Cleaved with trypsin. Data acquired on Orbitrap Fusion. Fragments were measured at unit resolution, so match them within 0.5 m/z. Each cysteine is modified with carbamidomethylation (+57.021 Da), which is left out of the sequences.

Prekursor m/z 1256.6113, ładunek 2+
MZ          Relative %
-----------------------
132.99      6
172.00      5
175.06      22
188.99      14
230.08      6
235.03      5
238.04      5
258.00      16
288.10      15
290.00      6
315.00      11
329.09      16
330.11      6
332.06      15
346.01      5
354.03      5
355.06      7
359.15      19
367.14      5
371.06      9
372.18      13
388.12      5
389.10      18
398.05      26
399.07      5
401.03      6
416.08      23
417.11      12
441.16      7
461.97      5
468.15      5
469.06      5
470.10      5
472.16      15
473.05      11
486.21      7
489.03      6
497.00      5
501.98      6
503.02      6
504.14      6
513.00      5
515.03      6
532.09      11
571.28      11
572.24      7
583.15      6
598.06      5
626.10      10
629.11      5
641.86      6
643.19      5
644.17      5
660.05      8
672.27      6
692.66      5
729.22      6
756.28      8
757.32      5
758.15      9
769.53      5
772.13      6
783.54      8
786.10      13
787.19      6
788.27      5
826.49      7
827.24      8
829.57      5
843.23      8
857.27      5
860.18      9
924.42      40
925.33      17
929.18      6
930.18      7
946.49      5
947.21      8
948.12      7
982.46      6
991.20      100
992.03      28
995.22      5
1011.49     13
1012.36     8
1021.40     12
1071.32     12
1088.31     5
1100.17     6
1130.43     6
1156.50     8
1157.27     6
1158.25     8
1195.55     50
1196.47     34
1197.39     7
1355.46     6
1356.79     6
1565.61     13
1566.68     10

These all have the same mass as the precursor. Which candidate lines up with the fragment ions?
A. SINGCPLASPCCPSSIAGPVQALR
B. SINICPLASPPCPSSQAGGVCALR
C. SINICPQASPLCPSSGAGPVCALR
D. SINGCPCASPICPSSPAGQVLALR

The peptide is SINGCPCASPICPSSPAGQVLALR (D). Counting the matched b and y ions gives 17 for A, 5 for B, 7 for C and 24 for D.

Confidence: confident
Fragment ions: 991.20 -> y19++; 1195.55 -> y12; 924.42 -> y9; 1196.47 -> y12 13C; 175.06 -> y1; 359.15 -> y3; 925.33 -> y9 13C; 472.16 -> y4; 288.10 -> y2; 1565.61 -> y15; 1011.49 -> y10; 372.18 -> b4; 532.09 -> b5; 571.28 -> y5; 315.00 -> b3; 1566.68 -> y15 13C; 860.18 -> b8; 1012.36 -> y10 13C; 756.28 -> y7; 783.54 -> y15++; 947.21 -> b9; 1156.50 -> y22++; 843.23 -> b8-NH3; 355.06 -> b4-NH3; 930.18 -> b9-NH3; 772.13 -> b7-NH3; 515.03 -> b5-NH3; 929.18 -> b9-H2O; 354.03 -> b4-H2O; 757.32 -> y7 13C; 629.11 -> b6